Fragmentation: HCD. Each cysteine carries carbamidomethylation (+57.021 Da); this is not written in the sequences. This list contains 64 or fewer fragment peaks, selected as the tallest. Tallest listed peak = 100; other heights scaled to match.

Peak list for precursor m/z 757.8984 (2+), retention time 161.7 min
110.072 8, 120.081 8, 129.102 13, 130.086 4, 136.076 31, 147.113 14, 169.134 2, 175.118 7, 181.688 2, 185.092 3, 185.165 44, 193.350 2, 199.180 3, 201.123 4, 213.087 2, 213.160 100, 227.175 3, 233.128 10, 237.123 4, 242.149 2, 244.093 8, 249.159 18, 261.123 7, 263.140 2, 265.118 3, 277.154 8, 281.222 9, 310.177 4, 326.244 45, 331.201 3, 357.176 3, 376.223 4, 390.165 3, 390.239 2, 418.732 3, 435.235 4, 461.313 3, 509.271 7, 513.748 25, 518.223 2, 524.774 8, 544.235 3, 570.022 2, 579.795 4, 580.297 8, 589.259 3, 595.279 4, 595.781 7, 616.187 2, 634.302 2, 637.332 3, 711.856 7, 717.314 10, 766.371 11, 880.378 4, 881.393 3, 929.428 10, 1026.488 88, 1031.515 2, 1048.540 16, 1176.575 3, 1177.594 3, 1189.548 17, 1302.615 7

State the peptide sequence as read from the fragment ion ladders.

From precursor m/z 757.8984 and charge 2+, the neutral mass comes to 1513.782 Da.

Starting from water plus a proton (19.018), the y series reads from the C-terminus:
y1 147.113: +128.095 = K
y2 310.177: +163.064 = Y
y4 509.271: +199.094 = a mass that would fit A + Q
y5 637.332: +128.061 = Q
y6 766.371: +129.039 = E
y7 929.428: +163.057 = Y
y8 1026.488: +97.060 = P
y9 1189.548: +163.060 = Y
How far from the last y ion to MH+? 325.24 = an unassigned stretch

The b series goes from the N-terminus, and its starting value is a proton (1.007):
b2 213.160: +212.153 = a mass that would fit L/I + V
b3 326.244: +113.084 = L/I

Putting the steps together: {212.153}LYPYEQ{199.094}YK. This is not a full sequence. Read L as L or I.

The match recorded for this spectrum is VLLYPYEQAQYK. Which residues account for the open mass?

212.153: VL, 212.152 by calculation
199.094: AQ, 199.096 by calculation
Whole peptide: calculated 1513.782 Da, measured 1513.782.

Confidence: 99%
Fragment ions: y1-H2O 129.102, y1-NH3 130.086, immonium Y 136.076, y1 147.113, a2 185.165, internal LL-CO 199.180, b2 213.160, internal LL 227.175, internal YP-CO 233.128, internal LY-CO 249.159, internal YP 261.123, internal LY 277.154, y2 310.177, b3 326.244, internal PYE 390.165, internal LLY 390.239, y4 509.271, y8++ 513.748, internal PYEQ 518.223, internal PYEQA 589.259, y9++ 595.279, y5 637.332, y6 766.371, y7 929.428, y8 1026.488, y9 1189.548